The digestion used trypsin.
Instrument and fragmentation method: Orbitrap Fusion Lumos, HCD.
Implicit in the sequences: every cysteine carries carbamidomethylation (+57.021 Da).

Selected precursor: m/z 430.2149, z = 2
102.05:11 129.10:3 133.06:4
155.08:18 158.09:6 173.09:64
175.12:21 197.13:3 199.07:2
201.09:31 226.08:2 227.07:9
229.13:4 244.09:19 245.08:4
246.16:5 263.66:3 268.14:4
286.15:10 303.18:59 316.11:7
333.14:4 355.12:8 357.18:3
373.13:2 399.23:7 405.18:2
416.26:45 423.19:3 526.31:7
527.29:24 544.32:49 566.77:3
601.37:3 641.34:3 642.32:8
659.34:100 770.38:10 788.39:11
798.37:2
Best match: AEDQLGAR
Confidence in the match: 99%
Mods: none | Elemental formula: C34H58N12O14 | Bond coverage: 7 of 7 | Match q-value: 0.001 | Neutral mass: 858.415 Da | Order taken from the database: none
Fragment ions:
| m/z | ion |
|---|---|
| 175.12 | y1+ +R |
| 246.16 | y2+ +A |
| 303.18 | y3+ +G |
| 416.26 | y4+ +L |
| 544.32 | y5+ +Q |
| 659.34 | y6+ +D |
| 788.39 | y7+ +E |
| 201.09 | b2+ +AE |
| 316.11 | b3+ +D |
| 158.09 | y1-NH3+ |
| 229.13 | y2-NH3+ |
| 286.15 | y3-NH3+ |
| 399.23 | y4-NH3+ |
| 527.29 | y5-NH3+ |
| 641.34 | y6-H2O+ |
| 642.32 | y6-NH3+ |
| 770.38 | y7-H2O+ |
| 173.09 | a2+ |
| 227.07 | internal ED-H2O |
| 244.09 | internal DQ |
| 245.08 | internal ED |
| 355.12 | internal EDQ-H2O |
| 357.18 | internal DQL |
| 373.13 | internal EDQ |
| 102.05 | Imm-E |